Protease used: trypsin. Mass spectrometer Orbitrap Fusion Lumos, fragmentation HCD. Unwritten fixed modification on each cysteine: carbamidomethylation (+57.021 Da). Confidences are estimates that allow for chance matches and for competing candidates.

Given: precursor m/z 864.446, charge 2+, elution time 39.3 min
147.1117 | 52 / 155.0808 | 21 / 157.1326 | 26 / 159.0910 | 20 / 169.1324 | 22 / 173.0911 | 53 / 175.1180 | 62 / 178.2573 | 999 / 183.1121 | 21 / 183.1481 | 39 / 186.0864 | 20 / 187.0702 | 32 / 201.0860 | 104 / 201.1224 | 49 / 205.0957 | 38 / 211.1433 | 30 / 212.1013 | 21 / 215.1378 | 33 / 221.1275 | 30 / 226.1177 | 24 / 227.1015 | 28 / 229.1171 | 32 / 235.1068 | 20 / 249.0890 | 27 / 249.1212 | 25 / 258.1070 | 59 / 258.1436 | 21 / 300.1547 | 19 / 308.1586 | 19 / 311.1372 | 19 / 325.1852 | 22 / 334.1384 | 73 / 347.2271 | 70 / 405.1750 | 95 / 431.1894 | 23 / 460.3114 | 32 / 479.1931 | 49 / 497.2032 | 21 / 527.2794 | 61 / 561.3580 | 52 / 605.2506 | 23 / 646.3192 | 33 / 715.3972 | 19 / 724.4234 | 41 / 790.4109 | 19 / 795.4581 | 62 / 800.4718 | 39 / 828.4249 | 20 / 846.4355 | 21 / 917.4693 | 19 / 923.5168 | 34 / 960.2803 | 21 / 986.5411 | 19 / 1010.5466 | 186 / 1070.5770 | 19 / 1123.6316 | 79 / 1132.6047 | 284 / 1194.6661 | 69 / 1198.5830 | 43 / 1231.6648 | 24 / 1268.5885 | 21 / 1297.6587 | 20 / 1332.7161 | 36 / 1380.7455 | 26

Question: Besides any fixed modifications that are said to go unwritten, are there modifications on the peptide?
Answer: The answer is no.

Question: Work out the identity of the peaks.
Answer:
147.11 → y1
347.23 → y3
460.31 → y4
561.36 → y5
724.42 → y6
795.46 → y7
923.52 → y8
1010.55 → y9
1123.63 → y10
1194.67 → y11
201.09 → b2
405.18 → b4
605.25 → b6
173.09 → a2
258.11 → GEA internal
334.14 → EFG internal

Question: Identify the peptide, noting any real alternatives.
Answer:
#1 AEFGEAISQAYTITVK: very strong, 99%